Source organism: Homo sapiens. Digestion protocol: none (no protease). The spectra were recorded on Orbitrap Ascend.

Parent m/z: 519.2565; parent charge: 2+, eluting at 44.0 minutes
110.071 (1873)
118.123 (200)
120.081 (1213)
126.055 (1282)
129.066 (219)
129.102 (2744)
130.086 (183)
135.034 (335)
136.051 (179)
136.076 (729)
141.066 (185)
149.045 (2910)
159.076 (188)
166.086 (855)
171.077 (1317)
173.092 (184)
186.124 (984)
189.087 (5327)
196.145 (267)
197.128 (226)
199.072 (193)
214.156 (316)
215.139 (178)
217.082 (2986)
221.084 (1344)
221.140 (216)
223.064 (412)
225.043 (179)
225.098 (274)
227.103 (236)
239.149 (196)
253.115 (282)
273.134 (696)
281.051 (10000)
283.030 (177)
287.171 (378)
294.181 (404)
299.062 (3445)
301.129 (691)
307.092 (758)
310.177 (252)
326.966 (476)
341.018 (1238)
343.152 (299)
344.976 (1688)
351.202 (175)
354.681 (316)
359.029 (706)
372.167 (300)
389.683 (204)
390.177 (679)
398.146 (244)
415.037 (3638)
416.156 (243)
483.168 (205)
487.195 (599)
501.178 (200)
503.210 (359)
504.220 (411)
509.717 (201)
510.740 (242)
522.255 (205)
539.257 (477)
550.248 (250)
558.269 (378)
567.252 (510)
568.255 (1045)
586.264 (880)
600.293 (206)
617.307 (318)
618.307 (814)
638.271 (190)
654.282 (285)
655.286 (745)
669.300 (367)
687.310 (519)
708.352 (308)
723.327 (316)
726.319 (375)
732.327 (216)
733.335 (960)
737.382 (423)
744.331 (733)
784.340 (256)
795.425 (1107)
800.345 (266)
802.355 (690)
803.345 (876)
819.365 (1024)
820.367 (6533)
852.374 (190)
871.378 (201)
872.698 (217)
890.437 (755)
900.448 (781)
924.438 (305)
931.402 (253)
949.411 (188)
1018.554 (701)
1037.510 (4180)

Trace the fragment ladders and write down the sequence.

The precursor at m/z 519.2565 with charge 2+ has a neutral mass of 1036.498 Da.

For the y series, read from the C-terminus and start from water plus a proton (19.018):
y1 166.086: +147.068 = F
y2 294.181: +128.095 = K
y3 351.202: +57.021 = G
y 737.382: +386.180 = a gap that this step does not resolve
y 900.448: +163.066 = Y
The whole peptide (MH+) lies 137.06 above the last y ion, matching H

b ions in order from the N-terminus, measured from a proton (1.007):
b2 301.129: +300.122 = perhaps H + Y, or N + W (order unknown)
b3 416.156: +115.027 = D
b4 487.195: +71.039 = A
b5 586.264: +99.069 = V
b6 687.310: +101.046 = T
b7 744.331: +57.021 = G
MH+ - H2O - last b ion: 275.16 = perhaps F + K (order unknown)

With a calculated mass of 1036.498 Da, HYDAVTGKF is the matched peptide.

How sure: very strong
Marked peaks: 166.09 y1, 294.18 y2, 351.20 y3, 737.38 y7, 900.45 y8, 301.13 b2, 416.16 b3, 487.20 b4, 586.26 b5, 687.31 b6, 744.33 b7, 398.15 b3-H2O, 568.26 b5-H2O, 669.30 b6-H2O, 726.32 b7-H2O, 273.13 a2, 558.27 a5, 510.74 p-NH3^2+, 1037.51 p, 110.07 imm(H), 120.08 imm(F), 136.08 imm(Y)
Probably mixed in: SESDLNHSF [z=2] - 217.08 b2, 390.18 y3, 504.22 y4, 617.31 y5, 732.33 y6, 819.37 y7